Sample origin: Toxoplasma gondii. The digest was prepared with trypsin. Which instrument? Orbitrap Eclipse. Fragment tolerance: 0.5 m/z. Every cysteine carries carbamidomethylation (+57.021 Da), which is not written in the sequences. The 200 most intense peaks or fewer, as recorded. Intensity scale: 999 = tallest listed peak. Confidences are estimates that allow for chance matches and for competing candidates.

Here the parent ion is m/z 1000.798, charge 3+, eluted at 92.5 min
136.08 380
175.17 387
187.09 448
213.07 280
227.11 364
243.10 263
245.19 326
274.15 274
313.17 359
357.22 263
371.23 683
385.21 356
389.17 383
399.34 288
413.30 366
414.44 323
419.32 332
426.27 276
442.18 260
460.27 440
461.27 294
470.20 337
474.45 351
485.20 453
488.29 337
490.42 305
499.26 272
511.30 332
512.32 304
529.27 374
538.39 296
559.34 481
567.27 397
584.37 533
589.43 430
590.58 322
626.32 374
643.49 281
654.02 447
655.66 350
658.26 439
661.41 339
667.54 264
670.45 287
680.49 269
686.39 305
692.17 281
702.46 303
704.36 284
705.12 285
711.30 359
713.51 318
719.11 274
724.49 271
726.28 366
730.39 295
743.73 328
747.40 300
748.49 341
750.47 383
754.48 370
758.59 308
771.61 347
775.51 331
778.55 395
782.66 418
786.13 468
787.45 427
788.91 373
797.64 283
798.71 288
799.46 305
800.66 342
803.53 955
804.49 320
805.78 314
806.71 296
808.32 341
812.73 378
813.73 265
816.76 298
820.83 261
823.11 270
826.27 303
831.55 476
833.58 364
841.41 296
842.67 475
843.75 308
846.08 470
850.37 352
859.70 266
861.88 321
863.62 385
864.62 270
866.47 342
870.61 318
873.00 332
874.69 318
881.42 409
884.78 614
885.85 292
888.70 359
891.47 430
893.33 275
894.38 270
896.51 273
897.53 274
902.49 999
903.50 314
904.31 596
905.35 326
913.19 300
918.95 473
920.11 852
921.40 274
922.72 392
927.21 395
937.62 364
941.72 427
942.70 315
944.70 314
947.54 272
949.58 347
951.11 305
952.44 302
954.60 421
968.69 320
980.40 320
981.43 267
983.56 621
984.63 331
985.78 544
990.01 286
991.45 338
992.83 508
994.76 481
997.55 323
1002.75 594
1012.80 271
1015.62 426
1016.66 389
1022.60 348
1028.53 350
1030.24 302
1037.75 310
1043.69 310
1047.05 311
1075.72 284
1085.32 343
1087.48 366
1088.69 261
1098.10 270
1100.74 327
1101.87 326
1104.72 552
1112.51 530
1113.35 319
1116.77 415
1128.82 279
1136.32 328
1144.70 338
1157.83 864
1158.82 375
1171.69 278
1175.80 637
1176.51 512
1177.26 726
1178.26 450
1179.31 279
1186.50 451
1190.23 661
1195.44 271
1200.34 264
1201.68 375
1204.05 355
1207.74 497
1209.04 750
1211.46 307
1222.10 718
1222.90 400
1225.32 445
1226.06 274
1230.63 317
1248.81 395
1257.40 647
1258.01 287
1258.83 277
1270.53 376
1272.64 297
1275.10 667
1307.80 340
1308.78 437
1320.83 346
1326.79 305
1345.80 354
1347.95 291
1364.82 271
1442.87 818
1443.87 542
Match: DASDVAAM[Oxidation]CVEAEKAEYEIVVDDSLVR (99%)
Formula: C125H202N32O49S2
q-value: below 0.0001
Observed mass: 2999.372 Da
Order not fixed by the main ion series: D1-A2, S3-D4, A7-M8, C9-K14, E16-Y17, S24-V26
Marked peaks: imm Y at 136.08 | y1 at 175.17 | b2 at 187.09 | y2 or b3 at 274.15 | b4 at 389.17 | y4 at 474.45 | b5 at 488.29 | b6 at 559.34 | y5 at 589.43 | y6 at 704.36 | y12++ at 719.11 | b14++ at 747.40 | y13++ at 754.48 | y7 at 803.53 | y7 isotope at 804.49 | y8 at 902.49 | y8 isotope at 903.50 | y9 at 1015.62 | y19++ at 1112.51 | y10 at 1144.70 | y22++ at 1257.40 | y11 or b24++ at 1307.80